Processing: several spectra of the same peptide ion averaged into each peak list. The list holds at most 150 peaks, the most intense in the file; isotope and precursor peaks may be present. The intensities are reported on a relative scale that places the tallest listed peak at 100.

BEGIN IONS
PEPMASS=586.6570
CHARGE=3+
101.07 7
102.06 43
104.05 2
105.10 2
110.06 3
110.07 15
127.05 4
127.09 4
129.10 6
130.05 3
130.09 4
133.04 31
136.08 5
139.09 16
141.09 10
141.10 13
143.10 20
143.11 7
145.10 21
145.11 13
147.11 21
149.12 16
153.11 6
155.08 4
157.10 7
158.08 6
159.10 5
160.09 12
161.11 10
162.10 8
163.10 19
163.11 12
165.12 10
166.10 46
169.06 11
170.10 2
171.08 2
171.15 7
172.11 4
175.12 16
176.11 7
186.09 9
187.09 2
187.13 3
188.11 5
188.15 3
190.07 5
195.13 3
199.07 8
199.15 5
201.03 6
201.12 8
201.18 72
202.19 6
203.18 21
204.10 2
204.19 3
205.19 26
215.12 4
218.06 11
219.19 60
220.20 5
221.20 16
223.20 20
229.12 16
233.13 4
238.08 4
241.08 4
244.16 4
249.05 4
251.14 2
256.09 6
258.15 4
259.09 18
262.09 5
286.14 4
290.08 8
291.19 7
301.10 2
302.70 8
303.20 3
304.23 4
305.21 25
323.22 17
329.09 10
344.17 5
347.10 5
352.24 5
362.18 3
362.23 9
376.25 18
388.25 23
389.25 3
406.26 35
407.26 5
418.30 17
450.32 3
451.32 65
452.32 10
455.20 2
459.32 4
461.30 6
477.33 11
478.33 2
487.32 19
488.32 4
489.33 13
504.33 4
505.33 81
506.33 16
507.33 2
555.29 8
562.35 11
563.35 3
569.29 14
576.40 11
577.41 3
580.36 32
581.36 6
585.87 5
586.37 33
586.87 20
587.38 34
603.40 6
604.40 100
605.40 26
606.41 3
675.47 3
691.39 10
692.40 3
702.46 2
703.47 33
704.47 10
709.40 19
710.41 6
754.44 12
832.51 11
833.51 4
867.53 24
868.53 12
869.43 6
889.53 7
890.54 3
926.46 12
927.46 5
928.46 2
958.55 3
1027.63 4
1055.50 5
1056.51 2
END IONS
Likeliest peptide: [iTRAQ8plex]-TVVVEGC[Carbamidomethyl]EEK[iTRAQ8plex]
Probability correct: 99%
PTMs: an iTRAQ 8-plex tag on the N-terminus, carbamidomethylation on C7 and an iTRAQ 8-plex tag on K10
Chemical formula: C61[13C]14H128N18[15N]2O25S
Matched intensity: 39%
From protein: Putative selenoprotein YdfZ (ydfZ, P64463)
Protein positions: 46-55
Stretches of unproven order: none
Ion assignments:
451.32 → y1
580.36 → y2
709.40 → y3
869.43 → y4
926.46 → y5
1055.50 → y6
406.26 → b1
505.33 → b2
604.40 → b3
703.47 → b4
832.51 → b5
889.53 → b6
562.35 → y2-H2O
691.39 → y3-H2O
487.32 → b2-H2O
477.33 → a2
576.40 → a3
675.47 → a4
286.14 → internal VEG
329.09 → internal EGC[Carbamidomethyl]-H2O
347.10 → internal EGC[Carbamidomethyl]
102.06 → immonium E
133.04 → immonium C(cam)
305.21 → cleaved tag
407.26 → b1 M+1
452.32 → y1 M+1
478.33 → a2 M+1
488.32 → b2-H2O M+1
506.33 → b2 M+1
507.33 → b2 M+2
563.35 → y2-H2O M+1
577.41 → a3 M+1
581.36 → y2 M+1
605.40 → b3 M+1
606.41 → b3 M+2
692.40 → y3-H2O M+1
704.47 → b4 M+1
710.41 → y3 M+1
833.51 → b5 M+1
890.54 → b6 M+1
927.46 → y5 M+1
928.46 → y5 M+2
1056.51 → y6 M+1

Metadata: Sample origin: Escherichia coli. Fragmented by HCD.